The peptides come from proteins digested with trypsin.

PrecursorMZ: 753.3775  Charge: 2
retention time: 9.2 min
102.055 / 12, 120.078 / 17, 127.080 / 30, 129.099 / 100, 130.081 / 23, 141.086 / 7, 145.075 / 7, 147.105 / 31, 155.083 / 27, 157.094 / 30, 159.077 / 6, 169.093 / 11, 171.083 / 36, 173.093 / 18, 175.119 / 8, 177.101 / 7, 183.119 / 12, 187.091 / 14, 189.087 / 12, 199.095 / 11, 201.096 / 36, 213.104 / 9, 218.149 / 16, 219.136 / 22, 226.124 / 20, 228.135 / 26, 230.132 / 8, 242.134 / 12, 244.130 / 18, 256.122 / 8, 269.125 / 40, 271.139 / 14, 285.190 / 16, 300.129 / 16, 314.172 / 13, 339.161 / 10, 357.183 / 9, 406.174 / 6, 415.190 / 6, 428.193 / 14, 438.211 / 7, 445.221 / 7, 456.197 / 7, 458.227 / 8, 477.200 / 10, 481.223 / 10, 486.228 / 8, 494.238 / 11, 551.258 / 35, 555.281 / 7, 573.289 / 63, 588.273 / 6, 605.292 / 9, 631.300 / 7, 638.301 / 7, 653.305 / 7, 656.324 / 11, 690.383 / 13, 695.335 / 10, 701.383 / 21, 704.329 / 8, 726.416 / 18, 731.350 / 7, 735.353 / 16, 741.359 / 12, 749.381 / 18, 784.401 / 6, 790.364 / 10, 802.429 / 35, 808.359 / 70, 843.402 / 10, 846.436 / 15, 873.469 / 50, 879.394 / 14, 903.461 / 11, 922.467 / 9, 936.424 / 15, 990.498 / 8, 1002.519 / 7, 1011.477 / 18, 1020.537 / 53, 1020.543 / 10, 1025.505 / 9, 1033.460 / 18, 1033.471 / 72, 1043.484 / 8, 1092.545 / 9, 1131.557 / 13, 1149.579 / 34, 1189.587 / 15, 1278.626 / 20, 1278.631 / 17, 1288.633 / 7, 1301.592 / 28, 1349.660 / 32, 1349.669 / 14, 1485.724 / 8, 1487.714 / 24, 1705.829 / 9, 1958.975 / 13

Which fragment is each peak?
102.055 -> imm(E) | 157.094 -> b2 | 218.149 -> y2 | 228.135 -> b3 | 339.161 -> b4-18 | 357.183 -> b4 | 458.227 -> y4-18 | 477.200 -> int. AEEF | 486.228 -> b5 | 555.281 -> y5-18 | 573.289 -> y5 | 631.300 -> y11-17^2+ | 701.383 -> y6 | 704.329 -> b7 | 802.429 -> y7 | 873.469 -> y8 | 1002.519 -> y9-18 | 1020.537 -> y9 | 1131.557 -> y10-18 | 1149.579 -> y10 | 1278.626 -> y11 | 1349.660 -> y12

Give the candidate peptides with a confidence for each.
GVAEEFATKPEEAK, 0.99

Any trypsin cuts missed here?
None were missed.